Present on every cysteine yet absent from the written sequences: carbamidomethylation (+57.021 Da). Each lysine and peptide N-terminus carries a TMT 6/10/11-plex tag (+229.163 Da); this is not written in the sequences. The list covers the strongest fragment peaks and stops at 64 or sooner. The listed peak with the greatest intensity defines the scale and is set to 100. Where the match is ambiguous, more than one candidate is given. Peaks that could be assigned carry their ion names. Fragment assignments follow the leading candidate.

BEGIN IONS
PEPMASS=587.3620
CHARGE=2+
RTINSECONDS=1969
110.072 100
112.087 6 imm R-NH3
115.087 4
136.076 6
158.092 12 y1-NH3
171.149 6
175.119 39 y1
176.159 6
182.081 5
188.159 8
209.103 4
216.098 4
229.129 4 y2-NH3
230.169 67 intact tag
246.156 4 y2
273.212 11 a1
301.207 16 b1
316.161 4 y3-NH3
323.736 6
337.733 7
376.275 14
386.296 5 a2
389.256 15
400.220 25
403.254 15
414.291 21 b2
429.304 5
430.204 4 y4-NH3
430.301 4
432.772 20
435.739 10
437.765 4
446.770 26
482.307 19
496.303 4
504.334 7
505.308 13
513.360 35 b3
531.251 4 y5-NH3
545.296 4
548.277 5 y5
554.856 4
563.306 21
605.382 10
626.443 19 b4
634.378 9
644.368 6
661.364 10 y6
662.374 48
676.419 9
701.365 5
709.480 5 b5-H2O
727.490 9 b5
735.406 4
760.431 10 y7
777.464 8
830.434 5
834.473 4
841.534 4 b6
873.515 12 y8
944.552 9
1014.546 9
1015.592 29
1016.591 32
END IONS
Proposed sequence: ALVITNSAR [99%]
Modified residues: only the fixed ones | Chemical formula: C48[13C]4H93N14[15N]O15 | Mass error: +1.2 ppm | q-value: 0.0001 | Protein: Multidrug resistance-associated protein 1 (ABCC1, P33527) | Position in protein: 407-415 | Species: Homo sapiens | Residues whose order the peaks leave open: none

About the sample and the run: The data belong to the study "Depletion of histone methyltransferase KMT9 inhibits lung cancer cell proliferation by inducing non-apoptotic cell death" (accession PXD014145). Sample source (organism): Homo sapiens. The study asks what the histone methyltransferase KMT9 does in lung cancer cells. A549 lung adenocarcinoma cells were transfected with control siRNA or siRNA against KMT9alpha (4 replicates each), and proteomes were compared by TMT multiplexing alongside RNA-Seq and functional assays. Sample conditions: strain: A549; material: cells; time: 3 days after transfection; medium: DMEM with 10% fetal calf serum; mixed conditions: siControl and siKMT9alpha knock-down, 4 replicates each. Protein cleavage by trypsin. Recorded with HCD fragmentation (instrument: Q Exactive).